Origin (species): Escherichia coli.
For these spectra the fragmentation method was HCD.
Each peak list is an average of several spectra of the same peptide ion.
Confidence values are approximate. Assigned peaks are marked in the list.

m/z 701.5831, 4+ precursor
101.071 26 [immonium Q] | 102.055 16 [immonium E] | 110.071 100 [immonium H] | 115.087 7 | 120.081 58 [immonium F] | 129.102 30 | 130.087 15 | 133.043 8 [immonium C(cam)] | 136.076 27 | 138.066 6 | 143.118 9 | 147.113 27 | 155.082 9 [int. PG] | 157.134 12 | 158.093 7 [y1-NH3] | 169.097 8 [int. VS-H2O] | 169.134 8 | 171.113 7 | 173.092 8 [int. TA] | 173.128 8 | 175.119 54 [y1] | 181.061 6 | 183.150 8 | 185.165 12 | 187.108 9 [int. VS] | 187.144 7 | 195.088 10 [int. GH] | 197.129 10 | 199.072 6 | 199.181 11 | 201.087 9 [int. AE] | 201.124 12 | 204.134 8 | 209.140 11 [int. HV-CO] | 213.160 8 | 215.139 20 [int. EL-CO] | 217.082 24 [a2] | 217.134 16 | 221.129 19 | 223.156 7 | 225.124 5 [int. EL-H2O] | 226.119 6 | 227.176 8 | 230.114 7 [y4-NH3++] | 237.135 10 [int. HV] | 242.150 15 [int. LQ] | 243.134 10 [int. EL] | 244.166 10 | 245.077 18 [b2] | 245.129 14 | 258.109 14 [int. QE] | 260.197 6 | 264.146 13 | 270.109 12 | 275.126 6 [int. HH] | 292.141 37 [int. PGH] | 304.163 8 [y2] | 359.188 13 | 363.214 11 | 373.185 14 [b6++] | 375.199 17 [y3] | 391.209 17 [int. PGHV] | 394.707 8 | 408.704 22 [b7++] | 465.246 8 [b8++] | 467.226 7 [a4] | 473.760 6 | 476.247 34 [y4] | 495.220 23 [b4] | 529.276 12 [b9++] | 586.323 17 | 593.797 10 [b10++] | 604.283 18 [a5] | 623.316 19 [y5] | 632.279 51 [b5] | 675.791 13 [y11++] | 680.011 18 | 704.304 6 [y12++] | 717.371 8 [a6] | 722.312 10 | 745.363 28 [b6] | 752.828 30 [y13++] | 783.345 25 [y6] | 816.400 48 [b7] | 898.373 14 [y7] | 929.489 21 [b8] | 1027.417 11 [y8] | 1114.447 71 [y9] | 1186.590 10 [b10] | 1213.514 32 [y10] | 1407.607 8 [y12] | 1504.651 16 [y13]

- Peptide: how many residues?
  It contains 24 residues.

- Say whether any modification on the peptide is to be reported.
  Yes. Present: carbamidomethylation on C19.

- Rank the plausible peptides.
  DELHHLALQELPGHVSEDC[+57.0215]FTAER [secure]

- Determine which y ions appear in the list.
  y1, y2, y3, y4, y5, y6, y7, y8, y9, y10, y11, y12 and y13.

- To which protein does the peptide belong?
  Bifunctional glutamine synthetase adenylyltransferase/adenylyl-removing enzyme (glnE, P30870), residues 909 to 932.

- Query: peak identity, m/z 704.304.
  m/z: 704.304 | Ion: y12++ | Description: the last 12 residues (GHVSEDCFTAER), charge 2+